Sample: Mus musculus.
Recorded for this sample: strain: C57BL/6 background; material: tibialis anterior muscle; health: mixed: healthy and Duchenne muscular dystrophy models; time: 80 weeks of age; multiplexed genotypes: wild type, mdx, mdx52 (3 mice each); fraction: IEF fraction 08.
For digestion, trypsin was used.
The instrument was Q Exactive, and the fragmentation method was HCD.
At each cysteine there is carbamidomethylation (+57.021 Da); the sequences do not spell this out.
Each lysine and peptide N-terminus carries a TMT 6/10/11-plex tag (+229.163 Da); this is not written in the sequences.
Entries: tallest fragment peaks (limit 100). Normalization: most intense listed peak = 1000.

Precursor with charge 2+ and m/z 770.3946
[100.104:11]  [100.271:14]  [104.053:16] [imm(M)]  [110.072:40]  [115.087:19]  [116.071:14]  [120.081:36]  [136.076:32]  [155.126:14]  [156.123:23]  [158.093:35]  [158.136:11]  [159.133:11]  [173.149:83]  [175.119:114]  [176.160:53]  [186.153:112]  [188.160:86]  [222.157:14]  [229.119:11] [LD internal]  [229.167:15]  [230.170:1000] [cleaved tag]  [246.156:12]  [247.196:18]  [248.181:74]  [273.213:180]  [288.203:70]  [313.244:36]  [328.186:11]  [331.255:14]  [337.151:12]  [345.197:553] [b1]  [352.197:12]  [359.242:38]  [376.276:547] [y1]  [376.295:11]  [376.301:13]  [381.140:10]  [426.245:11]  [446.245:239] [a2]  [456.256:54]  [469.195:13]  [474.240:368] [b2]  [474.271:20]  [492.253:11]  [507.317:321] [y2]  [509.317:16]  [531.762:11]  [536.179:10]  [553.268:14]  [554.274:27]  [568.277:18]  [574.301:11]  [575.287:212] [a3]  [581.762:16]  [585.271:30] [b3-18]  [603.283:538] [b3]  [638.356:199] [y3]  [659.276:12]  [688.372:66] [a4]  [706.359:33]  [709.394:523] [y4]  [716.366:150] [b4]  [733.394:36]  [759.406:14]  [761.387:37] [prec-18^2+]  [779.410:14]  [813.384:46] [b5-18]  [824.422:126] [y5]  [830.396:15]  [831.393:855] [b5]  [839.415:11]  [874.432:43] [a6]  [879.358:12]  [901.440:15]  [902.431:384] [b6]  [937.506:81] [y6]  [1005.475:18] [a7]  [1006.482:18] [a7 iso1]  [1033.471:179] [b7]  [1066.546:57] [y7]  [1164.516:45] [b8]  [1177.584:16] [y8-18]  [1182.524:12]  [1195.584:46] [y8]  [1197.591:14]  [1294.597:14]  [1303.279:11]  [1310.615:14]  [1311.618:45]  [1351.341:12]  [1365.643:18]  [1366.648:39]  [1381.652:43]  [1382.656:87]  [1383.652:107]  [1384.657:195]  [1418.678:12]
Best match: N[+0.9840]EELDAMMK
Estimated confidence: very strong
Alternative assignments: -
Bond coverage: 8 of 8; Measured neutral mass: 1538.775 Da; Order taken from the database: none